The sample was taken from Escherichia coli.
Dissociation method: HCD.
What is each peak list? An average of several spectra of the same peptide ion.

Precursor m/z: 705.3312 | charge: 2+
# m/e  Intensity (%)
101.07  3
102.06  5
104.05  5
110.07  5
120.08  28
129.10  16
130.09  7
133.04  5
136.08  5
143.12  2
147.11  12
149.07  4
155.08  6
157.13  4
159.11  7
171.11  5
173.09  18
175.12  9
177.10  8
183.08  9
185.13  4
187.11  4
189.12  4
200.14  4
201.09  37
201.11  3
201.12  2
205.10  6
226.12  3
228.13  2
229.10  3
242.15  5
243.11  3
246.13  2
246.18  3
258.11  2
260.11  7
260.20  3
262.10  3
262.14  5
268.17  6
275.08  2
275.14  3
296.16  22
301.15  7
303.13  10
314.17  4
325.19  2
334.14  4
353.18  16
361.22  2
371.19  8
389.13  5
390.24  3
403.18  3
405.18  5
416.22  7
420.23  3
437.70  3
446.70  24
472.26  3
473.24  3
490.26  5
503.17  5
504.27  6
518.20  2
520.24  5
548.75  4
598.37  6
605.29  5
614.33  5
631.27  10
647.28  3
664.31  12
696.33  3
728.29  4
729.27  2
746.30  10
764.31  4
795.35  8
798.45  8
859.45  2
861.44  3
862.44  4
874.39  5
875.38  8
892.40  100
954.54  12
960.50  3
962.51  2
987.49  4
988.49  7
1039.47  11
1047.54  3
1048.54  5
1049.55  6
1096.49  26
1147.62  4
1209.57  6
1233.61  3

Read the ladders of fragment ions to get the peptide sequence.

The precursor is at m/z 705.3312, its charge is 2+, and its neutral mass is 1408.648 Da.

Take water plus a proton (19.018) as the start and read the y series from the C-terminus:
y1 147.11: +128.09 = K
y2 262.14: +115.03 = D
y3 390.24: +128.10 = K
y4 504.27: +114.03 = N
y? 664.31: +160.04 = a gap that may be C + G (this step gives no order)
y? 795.35: +131.04 = M
y? 892.40: +97.05 = P
y? 1039.47: +147.07 = F
y? 1096.49: +57.02 = G
y? 1209.57: +113.08 = L/I
From the last y ion to the whole peptide (MH+): 200.09 = a gap that may be A + E (this step gives no order)

b ladder from the N-terminus, baseline proton = 1.007:
b2 201.09: +200.08 = a gap that may be A + E (this step gives no order)
b3 314.17: +113.08 = L/I
b4 371.19: +57.02 = G

Putting the steps together: (200.08 Da)LGFPM(160.04 Da)NKDK. This is not a full sequence. Any L could be I.

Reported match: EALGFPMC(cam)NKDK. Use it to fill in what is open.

200.08 = EA (calculated 200.080)
160.04 = C(cam) (calculated 160.031)
Whole peptide: calculated 1408.648 Da, measured 1408.648.

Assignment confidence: 0.99
Annotation: y1 (147.11) | y2 (262.14) | y3 (390.24) | y4 (504.27) | y5 (664.31) | y6 (795.35) | y7 (892.40) | y7 2+ (446.70) | y8 (1039.47) | y8 2+ (520.24) | y9 (1096.49) | y9 2+ (548.75) | y10 (1209.57) | y10 2+ (605.29) | b2 (201.09) | b3 (314.17) | b4 (371.19) | y1-H2O (129.10) | y1-NH3 (130.09) | y5-NH3 (647.28) | y7-H2O (874.39) | y7-NH3 (875.38) | y7-H2O 2+ (437.70) | b2-H2O (183.08) | b3-H2O (296.16) | b4-H2O (353.18) | a1 (102.06) | a2 (173.09) | precursor-H2O 2+ (696.33) | int. LG-CO (143.12) | int. AL-CO (157.13) | int. LG (171.11) | int. GF-CO (177.10) | int. AL (185.13) | int. PM-CO (201.11) | int. GF (205.10) | int. PM (229.10) | int. ALG (242.15) | int. C(cam)N (275.08) | int. PMC(cam) (389.13) | int. C(cam)NK (403.18) | int. PMC(cam)N (503.17) | int. C(cam)NKD (518.20) | int. PMC(cam)NK (631.27) | int. PMC(cam)NKD (746.30) | M immonium (104.05) | F immonium (120.08) | C(cam) immonium (133.04)